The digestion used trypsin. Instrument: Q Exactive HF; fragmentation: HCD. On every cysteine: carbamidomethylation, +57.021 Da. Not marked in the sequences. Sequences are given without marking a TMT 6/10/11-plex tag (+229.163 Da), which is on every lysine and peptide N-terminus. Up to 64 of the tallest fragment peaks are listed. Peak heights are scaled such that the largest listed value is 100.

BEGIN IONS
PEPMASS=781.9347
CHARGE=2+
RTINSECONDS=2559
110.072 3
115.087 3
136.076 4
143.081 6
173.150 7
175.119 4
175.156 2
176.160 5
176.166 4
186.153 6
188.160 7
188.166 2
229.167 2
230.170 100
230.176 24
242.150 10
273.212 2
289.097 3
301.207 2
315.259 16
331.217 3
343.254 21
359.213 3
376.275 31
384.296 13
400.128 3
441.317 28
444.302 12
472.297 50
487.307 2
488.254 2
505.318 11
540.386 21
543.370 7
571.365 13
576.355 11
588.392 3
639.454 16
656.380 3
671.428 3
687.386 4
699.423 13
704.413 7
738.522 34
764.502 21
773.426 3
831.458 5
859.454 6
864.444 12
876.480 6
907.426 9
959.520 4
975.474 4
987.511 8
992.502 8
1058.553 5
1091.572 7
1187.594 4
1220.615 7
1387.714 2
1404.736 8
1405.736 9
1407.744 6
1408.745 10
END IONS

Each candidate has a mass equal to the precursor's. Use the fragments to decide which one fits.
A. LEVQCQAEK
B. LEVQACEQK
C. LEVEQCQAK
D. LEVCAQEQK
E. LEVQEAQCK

A: LEVQCQAEK. Per candidate, the matched b and y ions number 16 for A, 10 for B, 8 for C, 8 for D and 10 for E.

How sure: confident
Explained peaks:
376.275 → y1
505.318 → y2
576.355 → y3
704.413 → y4
864.444 → y5
992.502 → y6
1091.572 → y7
1220.615 → y8
343.254 → b1
472.297 → b2
571.365 → b3
699.423 → b4
859.454 → b5
987.511 → b6
1058.553 → b7
1187.594 → b8
487.307 → y2-H2O
687.386 → y4-NH3
975.474 → y6-NH3
315.259 → a1
444.302 → a2
543.370 → a3
671.428 → a4
831.458 → a5
959.520 → a6
773.426 → prec-NH3^2
230.170 → whole tag